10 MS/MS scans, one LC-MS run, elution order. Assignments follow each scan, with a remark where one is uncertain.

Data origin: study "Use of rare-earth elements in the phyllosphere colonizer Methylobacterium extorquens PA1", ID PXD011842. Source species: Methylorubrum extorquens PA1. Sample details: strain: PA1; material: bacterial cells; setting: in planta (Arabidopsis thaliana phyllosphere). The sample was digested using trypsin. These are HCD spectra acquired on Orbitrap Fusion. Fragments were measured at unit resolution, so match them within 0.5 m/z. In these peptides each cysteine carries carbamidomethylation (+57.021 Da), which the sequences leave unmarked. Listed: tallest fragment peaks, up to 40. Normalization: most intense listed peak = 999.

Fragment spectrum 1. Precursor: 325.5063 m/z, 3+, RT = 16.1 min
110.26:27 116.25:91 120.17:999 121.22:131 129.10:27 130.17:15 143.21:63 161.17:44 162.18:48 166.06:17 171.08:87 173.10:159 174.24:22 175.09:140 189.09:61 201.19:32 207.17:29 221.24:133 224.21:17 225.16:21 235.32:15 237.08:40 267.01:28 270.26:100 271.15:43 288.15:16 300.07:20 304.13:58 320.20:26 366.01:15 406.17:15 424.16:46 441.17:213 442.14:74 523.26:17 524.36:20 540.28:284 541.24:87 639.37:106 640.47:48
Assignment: no confident match

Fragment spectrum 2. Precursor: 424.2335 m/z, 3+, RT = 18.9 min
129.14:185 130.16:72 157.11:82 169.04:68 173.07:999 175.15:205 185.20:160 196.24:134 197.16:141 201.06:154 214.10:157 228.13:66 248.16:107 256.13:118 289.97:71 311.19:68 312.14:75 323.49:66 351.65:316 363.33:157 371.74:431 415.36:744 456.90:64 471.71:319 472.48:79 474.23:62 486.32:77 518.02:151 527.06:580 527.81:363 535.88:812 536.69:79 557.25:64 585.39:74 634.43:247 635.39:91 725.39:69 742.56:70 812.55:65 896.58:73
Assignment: TVQISPAAGRDR [0.99]
Explained peaks:
mz,ion
173.07,a2
535.88,y10++
415.36,y8++
371.74,y7++
471.71,y9++
175.15,y1
201.06,b2
248.16,y7+++
157.11,y1-H2O
486.32,y4-NH3
312.14,b3-NH3
585.39,y11++
289.97,y2
742.56,y7
725.39,y7-NH3
311.19,b3-H2O
323.49,y6++
557.25,y5-NH3

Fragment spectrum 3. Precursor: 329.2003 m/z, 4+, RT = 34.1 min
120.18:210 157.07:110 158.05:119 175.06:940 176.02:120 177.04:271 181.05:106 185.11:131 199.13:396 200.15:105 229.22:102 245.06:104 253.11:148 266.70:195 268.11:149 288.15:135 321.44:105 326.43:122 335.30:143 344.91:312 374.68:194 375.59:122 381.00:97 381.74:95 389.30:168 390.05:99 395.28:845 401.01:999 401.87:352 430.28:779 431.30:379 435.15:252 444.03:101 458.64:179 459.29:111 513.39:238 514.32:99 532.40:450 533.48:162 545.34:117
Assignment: LQRLDRPFLR [0.98]
Explained peaks:
mz,ion
401.01,y9+++
175.06,y1
532.40,y4
344.91,y5++
435.15,y3
120.18,imm. F
458.64,y7++
533.48,y4 13C
288.15,y2
158.05,y1-NH3
157.07,y1-H2O

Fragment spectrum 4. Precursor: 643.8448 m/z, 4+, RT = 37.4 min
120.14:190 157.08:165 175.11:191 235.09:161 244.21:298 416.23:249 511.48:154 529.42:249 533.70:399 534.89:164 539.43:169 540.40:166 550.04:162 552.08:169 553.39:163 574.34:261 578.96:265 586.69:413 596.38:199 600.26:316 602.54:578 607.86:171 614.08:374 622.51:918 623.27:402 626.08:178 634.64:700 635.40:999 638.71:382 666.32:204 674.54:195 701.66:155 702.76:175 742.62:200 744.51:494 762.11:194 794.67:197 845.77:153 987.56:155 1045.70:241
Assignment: not identified

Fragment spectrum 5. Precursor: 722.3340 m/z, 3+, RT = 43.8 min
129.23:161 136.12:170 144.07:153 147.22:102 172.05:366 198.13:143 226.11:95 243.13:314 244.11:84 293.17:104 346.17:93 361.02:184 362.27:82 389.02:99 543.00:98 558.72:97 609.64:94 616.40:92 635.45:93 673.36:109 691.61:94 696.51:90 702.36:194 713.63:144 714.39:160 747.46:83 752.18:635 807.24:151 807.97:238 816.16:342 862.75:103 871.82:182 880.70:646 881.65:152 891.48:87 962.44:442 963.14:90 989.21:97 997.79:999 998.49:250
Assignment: not identified

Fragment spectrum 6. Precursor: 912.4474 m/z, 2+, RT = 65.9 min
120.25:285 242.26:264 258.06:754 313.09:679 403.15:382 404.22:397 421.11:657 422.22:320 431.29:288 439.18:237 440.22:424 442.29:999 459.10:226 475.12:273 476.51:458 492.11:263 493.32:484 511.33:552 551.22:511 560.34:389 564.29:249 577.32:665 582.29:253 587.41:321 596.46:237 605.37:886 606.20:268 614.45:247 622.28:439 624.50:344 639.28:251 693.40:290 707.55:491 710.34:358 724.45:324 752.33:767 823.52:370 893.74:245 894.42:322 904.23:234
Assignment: unidentified

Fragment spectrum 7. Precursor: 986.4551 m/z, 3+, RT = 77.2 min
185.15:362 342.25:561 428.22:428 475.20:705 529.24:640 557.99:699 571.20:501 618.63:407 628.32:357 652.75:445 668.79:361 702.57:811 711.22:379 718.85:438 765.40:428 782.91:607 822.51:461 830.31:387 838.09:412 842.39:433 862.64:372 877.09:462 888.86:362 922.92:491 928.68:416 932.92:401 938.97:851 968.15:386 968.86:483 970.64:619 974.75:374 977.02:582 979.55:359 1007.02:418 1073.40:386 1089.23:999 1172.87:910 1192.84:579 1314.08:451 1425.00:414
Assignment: unassigned

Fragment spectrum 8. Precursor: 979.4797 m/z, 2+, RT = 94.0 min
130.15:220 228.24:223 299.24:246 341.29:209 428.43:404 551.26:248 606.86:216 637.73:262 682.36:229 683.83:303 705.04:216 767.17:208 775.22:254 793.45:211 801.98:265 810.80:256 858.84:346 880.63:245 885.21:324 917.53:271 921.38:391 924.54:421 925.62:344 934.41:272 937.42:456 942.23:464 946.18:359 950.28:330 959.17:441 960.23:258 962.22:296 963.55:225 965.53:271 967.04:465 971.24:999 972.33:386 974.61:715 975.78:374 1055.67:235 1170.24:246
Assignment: unknown

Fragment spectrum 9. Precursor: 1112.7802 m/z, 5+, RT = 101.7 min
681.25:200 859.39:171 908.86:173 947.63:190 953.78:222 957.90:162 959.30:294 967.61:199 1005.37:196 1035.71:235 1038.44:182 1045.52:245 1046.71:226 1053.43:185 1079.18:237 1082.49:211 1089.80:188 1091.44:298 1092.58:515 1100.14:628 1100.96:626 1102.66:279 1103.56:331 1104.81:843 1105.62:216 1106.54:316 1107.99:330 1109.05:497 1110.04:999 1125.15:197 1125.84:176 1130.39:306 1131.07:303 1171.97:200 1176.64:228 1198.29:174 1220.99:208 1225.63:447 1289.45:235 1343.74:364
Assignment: no confident match

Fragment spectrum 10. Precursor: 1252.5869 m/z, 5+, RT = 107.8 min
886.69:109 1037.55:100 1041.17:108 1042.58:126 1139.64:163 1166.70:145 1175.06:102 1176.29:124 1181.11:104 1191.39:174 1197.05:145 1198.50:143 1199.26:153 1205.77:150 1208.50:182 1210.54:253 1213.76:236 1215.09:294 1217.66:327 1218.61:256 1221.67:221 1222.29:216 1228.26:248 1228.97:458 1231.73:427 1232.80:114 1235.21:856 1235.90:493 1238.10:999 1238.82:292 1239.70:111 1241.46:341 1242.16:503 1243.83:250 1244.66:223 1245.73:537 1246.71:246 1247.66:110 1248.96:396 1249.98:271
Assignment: not identified